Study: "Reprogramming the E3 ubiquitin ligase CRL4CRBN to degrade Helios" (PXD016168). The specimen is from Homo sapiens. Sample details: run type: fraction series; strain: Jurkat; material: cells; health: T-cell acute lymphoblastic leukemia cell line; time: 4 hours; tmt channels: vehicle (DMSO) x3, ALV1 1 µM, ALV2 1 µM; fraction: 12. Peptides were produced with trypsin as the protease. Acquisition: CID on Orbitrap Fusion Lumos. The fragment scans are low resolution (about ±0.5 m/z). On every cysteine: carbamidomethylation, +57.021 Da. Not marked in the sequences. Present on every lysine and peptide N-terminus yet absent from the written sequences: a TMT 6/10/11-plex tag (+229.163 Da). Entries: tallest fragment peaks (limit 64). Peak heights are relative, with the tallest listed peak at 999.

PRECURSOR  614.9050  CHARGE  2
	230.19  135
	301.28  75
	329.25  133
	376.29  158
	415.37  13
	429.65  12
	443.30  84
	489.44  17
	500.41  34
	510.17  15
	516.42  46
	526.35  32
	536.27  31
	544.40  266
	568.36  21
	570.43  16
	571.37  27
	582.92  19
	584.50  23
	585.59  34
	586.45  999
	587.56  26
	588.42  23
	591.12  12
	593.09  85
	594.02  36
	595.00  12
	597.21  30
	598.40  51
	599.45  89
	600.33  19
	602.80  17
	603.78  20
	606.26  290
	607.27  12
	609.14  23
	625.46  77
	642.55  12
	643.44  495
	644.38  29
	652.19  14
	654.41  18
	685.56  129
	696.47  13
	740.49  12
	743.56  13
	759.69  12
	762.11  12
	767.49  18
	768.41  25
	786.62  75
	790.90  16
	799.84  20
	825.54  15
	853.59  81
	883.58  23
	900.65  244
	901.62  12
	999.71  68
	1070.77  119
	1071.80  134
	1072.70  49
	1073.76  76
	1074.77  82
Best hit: VNTVPLK, firm, 99%
Modified residues: only the fixed ones
Molecular formula: C51[13C]8H103N11[15N]2O14
Precursor error: -0.2 ppm
Cleavages seen: 6 of 6
Protein match: TBC1 domain family member 22B (TBC1D22B, Q9NU19)
Position in protein: 46-52
Taxon: Homo sapiens
Observed mass: 1227.795 Da
Assigned peaks:
mz,ion
376.29,y1 +K
489.44,y2 +L
586.45,y3 +P
685.56,y4 +V
786.62,y5 +T
900.65,y6 +N
329.25,b1 +V
443.30,b2 +N
544.40,b3 +T
643.44,b4 +V
740.49,b5 +P
853.59,b6 +L
568.36,y3-H2O
883.58,y6-NH3
526.35,b3-H2O
625.46,b4-H2O
301.28,a1
516.42,a3
606.26,precursor-H2O^2
587.56,y3 isotope
644.38,b4 isotope
901.62,y6 isotope